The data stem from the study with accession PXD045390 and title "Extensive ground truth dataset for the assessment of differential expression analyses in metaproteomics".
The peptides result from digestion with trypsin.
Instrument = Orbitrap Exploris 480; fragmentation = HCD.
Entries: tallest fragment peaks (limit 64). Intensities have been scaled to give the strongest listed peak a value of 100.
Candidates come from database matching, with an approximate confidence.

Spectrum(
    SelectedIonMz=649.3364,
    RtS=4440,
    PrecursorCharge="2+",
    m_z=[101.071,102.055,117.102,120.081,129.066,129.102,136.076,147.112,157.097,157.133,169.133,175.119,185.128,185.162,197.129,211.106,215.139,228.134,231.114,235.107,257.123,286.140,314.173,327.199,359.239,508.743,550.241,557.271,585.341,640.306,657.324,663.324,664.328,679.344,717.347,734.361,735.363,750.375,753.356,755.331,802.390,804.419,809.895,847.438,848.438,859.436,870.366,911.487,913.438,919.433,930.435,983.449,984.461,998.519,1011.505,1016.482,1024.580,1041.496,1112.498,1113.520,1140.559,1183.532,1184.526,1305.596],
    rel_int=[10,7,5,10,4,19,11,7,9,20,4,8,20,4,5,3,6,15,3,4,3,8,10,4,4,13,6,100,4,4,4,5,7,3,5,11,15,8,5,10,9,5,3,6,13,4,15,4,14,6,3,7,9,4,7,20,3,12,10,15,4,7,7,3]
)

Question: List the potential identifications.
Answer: ALPPAMQDDLAR, probability 90%

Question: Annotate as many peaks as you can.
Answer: 557.27: y10++ | 185.13: b2 | 157.13: a2 | 1016.48: y9 | 508.74: y9++ | 101.07: Imm-Q | 175.12: y1 | 919.43: y8 | 717.35: y6 | 359.24: y3
Another precursor seems to contribute: GVEYLAIC[+57.0215]SQR/2 at m/z 648.32, with 157.10: b2 | 286.14: b3 | 550.24: y4 | 663.32: y5 | 734.36: y6